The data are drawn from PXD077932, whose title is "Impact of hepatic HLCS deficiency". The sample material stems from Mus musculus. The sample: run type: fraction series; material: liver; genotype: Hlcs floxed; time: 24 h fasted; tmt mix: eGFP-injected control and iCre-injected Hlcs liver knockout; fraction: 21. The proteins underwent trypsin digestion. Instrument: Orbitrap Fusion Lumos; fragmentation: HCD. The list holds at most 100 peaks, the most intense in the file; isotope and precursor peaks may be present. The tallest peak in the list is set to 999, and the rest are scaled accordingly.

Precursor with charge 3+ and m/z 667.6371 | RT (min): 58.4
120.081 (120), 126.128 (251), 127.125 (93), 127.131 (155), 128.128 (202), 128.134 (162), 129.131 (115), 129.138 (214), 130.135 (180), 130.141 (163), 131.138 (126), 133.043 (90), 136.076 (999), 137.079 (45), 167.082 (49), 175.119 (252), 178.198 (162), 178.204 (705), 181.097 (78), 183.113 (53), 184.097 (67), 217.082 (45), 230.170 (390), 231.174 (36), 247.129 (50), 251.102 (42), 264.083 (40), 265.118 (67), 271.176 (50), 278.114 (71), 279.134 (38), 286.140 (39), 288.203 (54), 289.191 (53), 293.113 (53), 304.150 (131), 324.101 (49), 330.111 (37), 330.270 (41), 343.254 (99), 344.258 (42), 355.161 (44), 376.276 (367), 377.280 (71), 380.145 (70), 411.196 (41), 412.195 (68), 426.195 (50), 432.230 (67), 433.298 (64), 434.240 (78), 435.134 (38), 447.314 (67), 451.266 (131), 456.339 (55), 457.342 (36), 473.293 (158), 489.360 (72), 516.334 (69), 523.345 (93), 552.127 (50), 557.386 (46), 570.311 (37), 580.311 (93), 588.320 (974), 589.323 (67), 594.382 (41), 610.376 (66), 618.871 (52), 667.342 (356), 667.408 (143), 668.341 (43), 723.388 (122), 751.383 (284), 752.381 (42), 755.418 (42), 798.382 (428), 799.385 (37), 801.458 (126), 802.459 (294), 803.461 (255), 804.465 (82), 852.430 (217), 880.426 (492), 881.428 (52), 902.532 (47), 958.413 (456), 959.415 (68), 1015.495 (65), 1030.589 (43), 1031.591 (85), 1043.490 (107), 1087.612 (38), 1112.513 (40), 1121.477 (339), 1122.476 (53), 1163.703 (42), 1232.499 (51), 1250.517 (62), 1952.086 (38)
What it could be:
1. K[TMT6plex]DDYEYC[Carbamidomethyl]MSEYLR, 99%
Formula: C84[13C]4H130N19[15N]O29S2
Calculated mass: 1999.8859 Da
Precursor mass error: +1.8 ppm
Share of listed intensity explained: 62%
Protein: Geranylgeranyl transferase type-2 subunit beta (Rabggtb, P53612)
Fragment assignments:
126.13,tag reporter
127.13,tag reporter
127.13,tag reporter
128.13,tag reporter
128.13,tag reporter
129.13,tag reporter
129.14,tag reporter
130.14,tag reporter
130.14,tag reporter
131.14,tag reporter
133.04,imm(C(cam))
136.08,imm(Y)
137.08,imm(Y) iso1
175.12,y1+
217.08,internal SE
230.17,cleaved tag
231.17,cleaved tag iso1
265.12,internal YE-CO
271.18,y2-NH3+
288.20,y2+
293.11,internal YE
324.10,internal YC[Carbamidomethyl]
330.27,a1+
380.15,internal SEY
434.24,y3-NH3+
451.27,y3+
473.29,b2+
570.31,b3-H2O+
580.31,y4+
588.32,b3+
589.32,b3+ iso1
723.39,a4+
751.38,b4+
752.38,b4+ iso1
798.38,y6+
799.39,y6+ iso1
852.43,a5+
880.43,b5+
881.43,b5+ iso1
958.41,y7+
959.42,y7+ iso1
1015.50,a6+
1043.49,b6+
1121.48,y8+
1122.48,y8+ iso1
1232.50,y9-H2O+
1250.52,y9+